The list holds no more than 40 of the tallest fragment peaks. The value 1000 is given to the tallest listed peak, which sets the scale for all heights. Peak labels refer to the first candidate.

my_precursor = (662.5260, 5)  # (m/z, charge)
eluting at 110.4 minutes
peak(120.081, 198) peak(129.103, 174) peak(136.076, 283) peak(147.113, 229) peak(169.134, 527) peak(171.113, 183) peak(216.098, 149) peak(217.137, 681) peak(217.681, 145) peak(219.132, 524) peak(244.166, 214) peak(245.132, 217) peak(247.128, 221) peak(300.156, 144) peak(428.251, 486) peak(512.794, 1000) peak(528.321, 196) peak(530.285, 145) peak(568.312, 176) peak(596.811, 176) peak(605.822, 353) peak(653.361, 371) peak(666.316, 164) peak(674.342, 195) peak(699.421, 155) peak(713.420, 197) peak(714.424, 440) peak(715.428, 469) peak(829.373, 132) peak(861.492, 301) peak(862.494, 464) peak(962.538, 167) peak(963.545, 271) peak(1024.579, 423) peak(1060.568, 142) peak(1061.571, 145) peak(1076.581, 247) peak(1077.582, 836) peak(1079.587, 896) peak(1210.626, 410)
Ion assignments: 120.081 [imm. F], 129.103 [y_1-H2O], 136.076 [imm. Y], 147.113 [y_1], 666.316 [y_6], 674.342 [b_12²⁺], 829.373 [y_7]
Match: VWNSNKHPALAEINPNHPFQGQYSVSDMK
ID confidence: tentative

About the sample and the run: The specimen is from Homo sapiens. The sample: material: brain tissue; clinical group: idiopathic Parkinson's disease. Proteolysis was carried out with trypsin. MS/MS on Q Exactive HF, fragmentation by HCD.